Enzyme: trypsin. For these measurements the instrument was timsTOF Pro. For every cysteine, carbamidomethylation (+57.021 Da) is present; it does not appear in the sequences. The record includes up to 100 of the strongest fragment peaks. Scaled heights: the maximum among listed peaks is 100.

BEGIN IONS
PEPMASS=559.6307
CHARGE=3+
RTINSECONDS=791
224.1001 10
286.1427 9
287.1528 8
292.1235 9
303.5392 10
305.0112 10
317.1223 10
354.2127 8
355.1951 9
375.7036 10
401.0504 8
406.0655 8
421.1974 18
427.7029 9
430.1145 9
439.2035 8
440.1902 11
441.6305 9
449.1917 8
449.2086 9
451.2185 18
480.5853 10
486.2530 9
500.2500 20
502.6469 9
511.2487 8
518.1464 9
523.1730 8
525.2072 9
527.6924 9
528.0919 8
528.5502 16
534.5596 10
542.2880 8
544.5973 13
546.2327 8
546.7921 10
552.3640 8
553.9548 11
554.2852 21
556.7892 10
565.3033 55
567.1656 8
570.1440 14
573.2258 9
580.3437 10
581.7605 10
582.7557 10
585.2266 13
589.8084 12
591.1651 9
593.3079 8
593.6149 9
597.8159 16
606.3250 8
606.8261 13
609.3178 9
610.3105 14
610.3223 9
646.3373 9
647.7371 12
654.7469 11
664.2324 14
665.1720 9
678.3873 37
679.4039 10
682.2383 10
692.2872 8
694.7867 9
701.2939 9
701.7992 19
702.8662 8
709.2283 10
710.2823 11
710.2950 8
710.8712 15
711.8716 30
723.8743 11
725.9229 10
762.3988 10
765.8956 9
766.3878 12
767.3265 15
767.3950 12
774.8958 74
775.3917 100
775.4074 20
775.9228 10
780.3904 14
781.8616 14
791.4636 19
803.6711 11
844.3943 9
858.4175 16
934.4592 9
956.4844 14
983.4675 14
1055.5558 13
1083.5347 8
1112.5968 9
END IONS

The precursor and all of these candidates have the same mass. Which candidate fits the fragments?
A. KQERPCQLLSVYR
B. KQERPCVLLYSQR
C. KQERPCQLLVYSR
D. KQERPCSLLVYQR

D.

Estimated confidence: secure
What each peak is: 286.14 = y2-NH3, 449.21 = y3-NH3, 500.25 = b8²⁺, 511.25 = y8-NH3²⁺, 542.29 = b4, 553.95 = precursor-NH3³⁺, 554.29 = precursor-NH3³⁺ M+1, 556.79 = b9²⁺, 565.30 = y4, 597.82 = b10-NH3²⁺, 606.33 = b10²⁺, 646.34 = y10²⁺, 678.39 = y5, 710.87 = y11²⁺, 765.90 = y12-H2O²⁺, 766.39 = y12-NH3²⁺, 774.90 = y12²⁺, 775.39 = y12²⁺ M+1, 791.46 = y6, 1112.60 = b9